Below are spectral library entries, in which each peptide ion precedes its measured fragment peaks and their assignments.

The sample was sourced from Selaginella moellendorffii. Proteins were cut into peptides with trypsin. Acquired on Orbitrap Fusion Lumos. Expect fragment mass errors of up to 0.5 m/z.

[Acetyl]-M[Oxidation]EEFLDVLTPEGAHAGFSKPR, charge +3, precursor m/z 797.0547
406.3 7
418.4 6
448.3 8 b3+
458.5 6
463.4 4
566.2 8
595.4 19 b4+
596.4 5 b4+ M+1
627.8 53 y12++
662.6 6
678.3 73 y13++
679.2 8
680.2 8
691.8 7
708.5 11 b5+
725.7 4
728.6 14
732.6 9
733.7 7
734.9 87 y14++
736.2 5
770.4 6
774.9 5
776.0 14
776.8 6
779.2 9
780.3 5
784.4 34 y15++
785.3 17
786.2 4
787.7 7
788.7 5
823.5 10 b6+
824.5 4 b6+ M+1
841.9 77 y16++
842.8 17
861.7 7
862.7 5
898.5 68
899.4 20
903.0 12
922.6 18 b7+
923.6 10 b7+ M+1
933.8 5
960.8 6
972.0 72
972.8 19
973.4 6
1036.0 22 y19++
1036.9 27
1037.9 5
1092.1 10
1092.9 4
1101.1 100
1101.9 43
1124.0 5
1130.8 17
1131.8 18
1132.7 4
1136.8 6 b9+
1137.8 12
1175.8 5
1245.9 6
1246.8 6
Est. probability: 0.99

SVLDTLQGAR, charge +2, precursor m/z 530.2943
187.1 9 b2+
303.3 9 y3+
327.3 7
338.6 7
385.3 9
414.9 7
415.5 9 b4+
428.6 8 y8-H2O++
431.5 14 y4+
437.5 43 y8++
438.8 16
439.4 46
440.4 10
466.2 12
480.7 8
510.6 10
511.6 8
512.5 28
513.5 9
514.9 7
516.0 15
517.9 24
518.8 11
520.7 21
521.6 100 prec-H2O++
522.5 22
544.5 10 y5+
604.7 7
608.9 6
620.6 26
621.5 10
629.6 8 b6+
630.6 10
635.0 7
645.5 11 y6+
652.8 8
658.7 12
669.7 10
671.7 9
673.8 9
675.1 13
676.4 22
678.7 41
687.6 10
710.4 11
714.2 13
721.6 7
733.6 8
734.7 10
757.7 12 b7+
760.5 26 y7+
761.7 9 y7+ M+1
763.5 26
767.7 12
800.6 9
833.6 30
847.7 36
848.7 15
873.7 39 y8+
874.6 16 y8+ M+1
876.6 24
885.7 8 b9+
886.8 6
914.8 10
Est. probability: 0.99

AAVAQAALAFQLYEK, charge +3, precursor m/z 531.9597
276.3 12 y2+
334.5 53
349.0 20 b8++
384.5 52 b9++
414.6 35 y6++
439.4 51 y3+
440.4 10 y3+ M+1
441.4 14 b5+
450.0 38 y7++
458.1 27 b10++
463.6 23
464.6 9
484.9 14
488.0 11
506.6 29 y8++
512.4 20 b6+
520.6 10
521.8 13
522.7 13
523.6 12
552.5 30 y4+
553.4 10 y4+ M+1
570.6 11
578.7 69 b12++
579.6 14
583.5 45 b7+
584.5 15 b7+ M+1
625.5 11
626.8 17
634.4 42
641.6 9 y11++
660.2 39 b13++
661.1 13
667.6 38
668.6 27
677.3 42 y12++
680.6 41 y5+
681.5 19 y5+ M+1
683.0 20
683.8 36
696.6 68 b8+
697.6 24 b8+ M+1
724.8 58 b14++
725.7 20
726.8 68 y13++
727.7 21
740.4 25
741.2 16
752.6 10
767.6 42 b9+
768.5 22 b9+ M+1
826.6 20
827.6 100 y6+
828.6 46 y6+ M+1
829.6 14
898.7 38 y7+
899.6 23 y7+ M+1
914.7 9 b10+
925.7 23
926.7 19
927.7 9
1011.8 9 y8+
1042.8 16 b11+
1043.8 11 b11+ M+1
Est. probability: 0.99